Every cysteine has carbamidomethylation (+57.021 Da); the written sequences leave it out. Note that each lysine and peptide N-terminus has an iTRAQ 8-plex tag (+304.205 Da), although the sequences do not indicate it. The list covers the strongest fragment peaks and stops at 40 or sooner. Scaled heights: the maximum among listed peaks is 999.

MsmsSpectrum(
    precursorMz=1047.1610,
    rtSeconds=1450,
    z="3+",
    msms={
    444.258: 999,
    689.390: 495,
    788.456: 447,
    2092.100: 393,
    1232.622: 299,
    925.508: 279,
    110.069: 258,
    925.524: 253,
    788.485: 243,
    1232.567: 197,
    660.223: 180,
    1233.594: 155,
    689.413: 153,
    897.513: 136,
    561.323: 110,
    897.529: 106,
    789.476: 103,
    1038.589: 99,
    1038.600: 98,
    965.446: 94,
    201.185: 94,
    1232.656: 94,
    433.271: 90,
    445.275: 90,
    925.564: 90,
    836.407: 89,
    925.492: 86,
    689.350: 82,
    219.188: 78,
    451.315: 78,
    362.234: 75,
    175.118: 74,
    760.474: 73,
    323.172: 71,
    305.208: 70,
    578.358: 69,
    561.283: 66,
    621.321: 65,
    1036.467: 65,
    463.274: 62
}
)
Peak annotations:
| m/z | ion |
|---|---|
| 444.258 | y4 |
| 689.390 | b4 |
| 788.456 | b5 |
| 925.508 | b6 |
| 110.069 | H immonium |
| 1232.567 | y11 |
| 561.323 | b3 |
| 1038.600 | b7 |
| 965.446 | y8 |
| 433.271 | b2 |
| 362.234 | b1 |
| 175.118 | y1 |
| 1036.467 | y9 |
Candidates, best first: {"GAQQVHIPIPEGCTDPVAENYDPTAR": 0.90}
Formula: C128[13C]7H211N38[15N]O45S | Monoisotopic mass: 3138.5347 Da | Intensity explained: 49% | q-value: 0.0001 | Order taken from the database: P8-D15, P16-V17, E19-D22, P23-A25

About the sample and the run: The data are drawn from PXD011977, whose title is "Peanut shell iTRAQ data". Sample: Arachis hypogaea. Experimental condition: run type: fraction series; material: shell; extract: high-pH reversed-phase peptide fraction; itraq channels: mixed treatment conditions. The protease used was trypsin. Run on TripleTOF 5600.